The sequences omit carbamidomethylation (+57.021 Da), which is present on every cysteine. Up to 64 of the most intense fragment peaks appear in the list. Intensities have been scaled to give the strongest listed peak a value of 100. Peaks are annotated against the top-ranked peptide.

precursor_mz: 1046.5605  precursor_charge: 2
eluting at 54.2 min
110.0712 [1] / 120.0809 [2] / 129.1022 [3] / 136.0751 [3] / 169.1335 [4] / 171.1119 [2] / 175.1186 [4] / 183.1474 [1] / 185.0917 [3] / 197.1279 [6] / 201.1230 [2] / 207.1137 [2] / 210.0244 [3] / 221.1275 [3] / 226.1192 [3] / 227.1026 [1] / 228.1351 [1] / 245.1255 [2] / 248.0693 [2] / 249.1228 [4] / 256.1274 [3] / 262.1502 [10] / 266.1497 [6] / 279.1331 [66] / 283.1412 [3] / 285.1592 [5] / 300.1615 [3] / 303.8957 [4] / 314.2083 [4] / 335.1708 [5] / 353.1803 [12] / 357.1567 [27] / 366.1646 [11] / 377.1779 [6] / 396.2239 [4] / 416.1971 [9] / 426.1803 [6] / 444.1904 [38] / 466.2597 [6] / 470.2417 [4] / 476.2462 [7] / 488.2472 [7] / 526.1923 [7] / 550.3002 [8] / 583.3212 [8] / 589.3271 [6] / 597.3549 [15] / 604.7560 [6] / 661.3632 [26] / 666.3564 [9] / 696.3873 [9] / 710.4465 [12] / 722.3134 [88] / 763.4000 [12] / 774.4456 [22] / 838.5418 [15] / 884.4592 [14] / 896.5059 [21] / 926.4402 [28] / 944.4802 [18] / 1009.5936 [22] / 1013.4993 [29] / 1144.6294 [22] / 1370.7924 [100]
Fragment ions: 279.13: y2, 366.16: y3, 526.19: y4, 722.31: y6, 249.12: b2, 661.36: b6, 1144.63: b11, 1370.79: b13, 221.13: a2, 169.13: PV-CO internal, 171.11: LG internal, 185.09: PS internal, 197.13: PV internal, 201.12: SL internal, 248.07: CS internal, 314.21: SLL internal, 357.16: PVC internal, 444.19: PVCS internal, 470.24: LPVC internal, 597.35: PSVSLL internal, 120.08: Imm-F, 136.08: Imm-Y
Potential peptides:
1. TFLGNKPSVSLLLPVCSPY (0.90)
Mods: only the fixed ones
Monoisotopic mass: 2091.1074 Da
Precursor mass error: -0.5 ppm
Intensity explained: 55%
Bond coverage: 7 of 18
Peptide ends: one end was not made by the enzyme

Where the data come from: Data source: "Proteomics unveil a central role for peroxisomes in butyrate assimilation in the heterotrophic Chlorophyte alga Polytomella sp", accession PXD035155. This one is from Polytomella sp. SAG 198.80. Conditions of this sample: strain: SAG 198.80; material: cells; medium: HBP medium with butyrate (1 gC/L); time: exponential growth phase. The proteins had been digested by trypsin. Mass spectrometer: Q Exactive HF.